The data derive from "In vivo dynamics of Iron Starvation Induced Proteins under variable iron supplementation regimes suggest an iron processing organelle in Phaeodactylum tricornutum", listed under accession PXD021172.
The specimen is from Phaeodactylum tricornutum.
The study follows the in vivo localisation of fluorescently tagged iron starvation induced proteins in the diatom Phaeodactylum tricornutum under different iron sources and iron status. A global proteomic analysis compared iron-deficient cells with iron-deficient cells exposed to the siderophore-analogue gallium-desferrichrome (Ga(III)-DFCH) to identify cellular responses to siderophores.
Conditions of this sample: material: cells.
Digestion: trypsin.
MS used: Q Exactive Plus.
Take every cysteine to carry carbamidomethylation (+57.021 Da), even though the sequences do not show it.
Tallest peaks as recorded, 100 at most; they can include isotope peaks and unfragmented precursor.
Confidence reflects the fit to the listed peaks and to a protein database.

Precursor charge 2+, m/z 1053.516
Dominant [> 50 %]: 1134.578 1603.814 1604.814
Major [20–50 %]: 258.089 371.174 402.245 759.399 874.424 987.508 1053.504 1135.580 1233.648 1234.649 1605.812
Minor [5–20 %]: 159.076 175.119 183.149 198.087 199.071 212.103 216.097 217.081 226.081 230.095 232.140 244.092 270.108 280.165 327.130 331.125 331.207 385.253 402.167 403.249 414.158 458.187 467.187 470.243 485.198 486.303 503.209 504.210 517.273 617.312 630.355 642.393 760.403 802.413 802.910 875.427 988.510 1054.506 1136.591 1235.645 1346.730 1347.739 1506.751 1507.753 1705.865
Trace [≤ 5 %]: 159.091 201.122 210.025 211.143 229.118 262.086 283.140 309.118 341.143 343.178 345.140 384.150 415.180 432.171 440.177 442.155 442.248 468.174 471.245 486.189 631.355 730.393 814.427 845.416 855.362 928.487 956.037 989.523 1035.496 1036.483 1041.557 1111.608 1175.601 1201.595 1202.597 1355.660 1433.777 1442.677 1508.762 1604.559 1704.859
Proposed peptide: ASENTPCIVFIDEIDAVGR (prob. 99%)
Mods: only the fixed ones
Calculated monoisotopic mass: 2105.0099 Da
Backbone bonds with an ion: 16 of 18
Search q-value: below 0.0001
Protein match: ATP-dependent zinc metalloprotease FtsH (ftsH, A0A6B9XNC3)
Residues: 268-286
Protein's organism: Phaeodactylum tricornutum
Order taken from the database: A1-S2, E3-N4
Fragment matches:
- y14, 1603.81
- y14 13C, 1604.81
- y10, 1134.58
- y11, 1233.65
- y4, 402.25
- y10 13C, 1135.58
- y8, 874.42
- precursor²⁺, 1053.50
- y11 13C, 1234.65
- y14 13C2, 1605.81
- y9, 987.51
- y7, 759.40
- internal-PC, 258.09
- internal-PCI, 371.17
- y2, 232.14
- y12, 1346.73
- internal-NT, 216.10
- b5, 503.21
- internal-PCIV, 470.24
- internal-ENT-H2O, 327.13
- y1, 175.12
- y5, 517.27
- y8 13C, 875.43
- b5-H2O, 485.20
- y12 13C, 1347.74
- y9 13C, 988.51
- y6, 630.36
- y13, 1506.75
- y13 13C, 1507.75
- b3-H2O, 270.11
- internal-EN, 244.09
- y7 13C, 760.40
- y11 13C2, 1235.65
- y10 13C2, 1136.59
- b5 13C, 504.21
- internal-SEN, 331.13
- y4 13C, 403.25
- y3, 331.21
- internal-NT-H2O, 198.09
- internal-SE-H2O, 199.07
- internal-EN-H2O, 226.08
- y14²⁺ 13C, 802.91
- y14²⁺, 802.41
- internal-SE, 217.08
- y15 13C, 1705.87
- internal-PC-CO, 230.10
- b2, 159.08
- internal-PCIVF, 617.31
- y15, 1704.86
- internal-ID-CO, 201.12
- internal-ID, 229.12
- internal-SENT, 432.17
- internal-IDEI, 471.25
- y13 13C2, 1508.76
- internal-ENT, 345.14
- internal-PCIVFI, 730.39
- b4-H2O, 384.15
- b8-H2O, 855.36
- y6 13C, 631.36